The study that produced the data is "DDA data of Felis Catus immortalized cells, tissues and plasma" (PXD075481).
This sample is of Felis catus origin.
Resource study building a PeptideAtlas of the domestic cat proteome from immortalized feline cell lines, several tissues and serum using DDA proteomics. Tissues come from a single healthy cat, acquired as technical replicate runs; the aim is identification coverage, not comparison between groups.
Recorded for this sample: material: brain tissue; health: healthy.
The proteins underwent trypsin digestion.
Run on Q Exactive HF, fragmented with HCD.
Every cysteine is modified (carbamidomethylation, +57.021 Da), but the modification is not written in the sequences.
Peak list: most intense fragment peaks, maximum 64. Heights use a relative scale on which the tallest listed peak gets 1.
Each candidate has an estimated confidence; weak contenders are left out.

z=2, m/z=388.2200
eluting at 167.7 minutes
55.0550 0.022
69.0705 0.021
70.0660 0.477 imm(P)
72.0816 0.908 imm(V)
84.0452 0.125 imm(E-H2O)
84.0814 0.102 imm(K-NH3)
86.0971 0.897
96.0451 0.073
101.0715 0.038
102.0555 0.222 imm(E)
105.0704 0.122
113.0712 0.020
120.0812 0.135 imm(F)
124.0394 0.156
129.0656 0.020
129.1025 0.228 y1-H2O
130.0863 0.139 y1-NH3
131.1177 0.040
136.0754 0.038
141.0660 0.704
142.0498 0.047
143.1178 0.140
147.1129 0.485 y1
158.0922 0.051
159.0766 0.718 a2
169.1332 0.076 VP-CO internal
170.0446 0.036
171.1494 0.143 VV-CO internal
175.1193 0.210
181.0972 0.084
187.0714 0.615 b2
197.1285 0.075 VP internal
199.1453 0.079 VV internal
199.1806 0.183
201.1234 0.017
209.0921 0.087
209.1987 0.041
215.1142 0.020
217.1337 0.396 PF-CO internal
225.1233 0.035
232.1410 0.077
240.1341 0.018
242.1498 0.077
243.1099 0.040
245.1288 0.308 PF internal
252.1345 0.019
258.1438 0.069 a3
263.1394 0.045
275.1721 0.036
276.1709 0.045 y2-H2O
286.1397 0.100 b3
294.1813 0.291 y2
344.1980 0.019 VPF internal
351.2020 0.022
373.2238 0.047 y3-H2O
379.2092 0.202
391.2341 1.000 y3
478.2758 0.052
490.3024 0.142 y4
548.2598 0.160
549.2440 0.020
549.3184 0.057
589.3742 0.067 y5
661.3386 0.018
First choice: GEVVPFK
Posterior probability: 95%
Close rivals: none
Formula: C37H58N8O10 | Calculated monoisotopic mass: 774.4276 Da | Precursor mass error: -2.8 ppm | Explained intensity: 64% | Bonds covered: 5 of 6 | Observed mass: 774.425 Da | Residues whose order the peaks leave open: G1-E2